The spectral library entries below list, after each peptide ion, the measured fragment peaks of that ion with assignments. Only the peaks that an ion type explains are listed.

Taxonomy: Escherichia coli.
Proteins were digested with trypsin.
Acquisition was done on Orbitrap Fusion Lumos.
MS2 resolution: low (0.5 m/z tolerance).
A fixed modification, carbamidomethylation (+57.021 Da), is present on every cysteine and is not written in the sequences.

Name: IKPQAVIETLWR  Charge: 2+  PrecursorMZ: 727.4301
159.00 24 imm. W
175.08 100 y1
339.17 46 b3
344.12 24 y2-NH3
575.23 37 y4
704.32 41 y5
817.41 42 y6
916.41 49 y7
987.51 66 y8
988.49 38 y8 M+1
1212.63 59 y10
1213.57 38 y10 M+1
How sure: 99%